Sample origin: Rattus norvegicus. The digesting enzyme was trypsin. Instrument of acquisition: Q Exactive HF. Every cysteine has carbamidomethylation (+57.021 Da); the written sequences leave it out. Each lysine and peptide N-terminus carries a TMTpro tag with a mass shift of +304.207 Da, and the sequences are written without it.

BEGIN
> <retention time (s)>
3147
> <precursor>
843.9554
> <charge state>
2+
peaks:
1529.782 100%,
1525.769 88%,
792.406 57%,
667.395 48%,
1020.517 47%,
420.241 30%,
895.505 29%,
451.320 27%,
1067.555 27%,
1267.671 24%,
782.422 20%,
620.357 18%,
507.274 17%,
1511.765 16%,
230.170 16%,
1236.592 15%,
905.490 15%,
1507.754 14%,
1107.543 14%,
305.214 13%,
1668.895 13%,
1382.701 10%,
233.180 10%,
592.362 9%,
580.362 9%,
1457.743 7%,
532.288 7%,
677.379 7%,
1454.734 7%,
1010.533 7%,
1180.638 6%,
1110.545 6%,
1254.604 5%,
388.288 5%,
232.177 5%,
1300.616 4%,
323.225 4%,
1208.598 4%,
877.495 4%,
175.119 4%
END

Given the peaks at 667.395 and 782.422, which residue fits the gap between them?
The interval measures 115.027 and matches aspartate (D), residue mass 115.027.

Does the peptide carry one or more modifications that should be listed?
No, none.

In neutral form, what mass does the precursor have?
Using (m/z − 1.00728) × 2, the mass is 1685.896 Da.

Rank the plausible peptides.
DSIGDIDSEK
Posterior probability: 99%
Alternative assignments: none

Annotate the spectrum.
792.41 is b_5, 667.40 is y_3, 1020.52 is b_7, 420.24 is b_1, 895.51 is y_5, 451.32 is y_1, 1067.56 is y_7, 1267.67 is y_9, 782.42 is y_4, 620.36 is b_3, 507.27 is b_2, 1236.59 is b_9, 905.49 is b_6, 1107.54 is b_8, 305.21 is intact tag, 592.36 is a_3, 580.36 is y_2, 677.38 is b_4, 1010.53 is y_6, 1180.64 is y_8, 1208.60 is a_9, 877.50 is y_5-H2O

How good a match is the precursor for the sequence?
Theory gives m/z 843.9557; the error is then -0.4 ppm.

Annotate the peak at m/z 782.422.
The peak at m/z 782.422 belongs to y_4, i.e. the last 4 residues (DSEK), charge 1+.

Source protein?
DDHD domain containing 2 (Ddhd2, D3ZJ91), residues 366 to 375 (not unique: other genes encoding it, 1).

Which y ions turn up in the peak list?
y1, y2, y3, y4, y5, y6, y7, y8 and y9.